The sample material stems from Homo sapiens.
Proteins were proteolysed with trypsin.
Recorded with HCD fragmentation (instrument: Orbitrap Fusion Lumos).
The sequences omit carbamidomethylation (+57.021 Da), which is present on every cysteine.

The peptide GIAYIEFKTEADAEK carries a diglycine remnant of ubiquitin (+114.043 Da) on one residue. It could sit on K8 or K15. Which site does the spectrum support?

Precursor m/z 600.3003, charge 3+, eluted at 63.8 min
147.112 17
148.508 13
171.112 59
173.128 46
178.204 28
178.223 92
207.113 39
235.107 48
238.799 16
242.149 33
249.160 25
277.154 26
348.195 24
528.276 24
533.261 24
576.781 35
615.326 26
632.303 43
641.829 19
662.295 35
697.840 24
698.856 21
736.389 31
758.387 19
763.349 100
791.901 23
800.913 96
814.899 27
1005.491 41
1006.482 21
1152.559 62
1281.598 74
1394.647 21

So it is K8: GIAYIEFK[+114.0429]TEADAEK. K8 accounts for y5 at 533.261, y6 at 662.295 and y7 at 763.349, which K15 cannot do.

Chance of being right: 0.99
Assigned peaks:
147.11,y1
171.11,b2
207.11,internal-AY-CO
235.11,internal-AY
242.15,b3
249.16,internal-YI-CO
277.15,internal-YI
348.20,internal-IAY
533.26,y5
576.78,y9^2
632.30,y10-H2O^2
662.30,y6
697.84,y11^2
763.35,y7
814.90,y13^2
1005.49,y8
1152.56,y9
1281.60,y10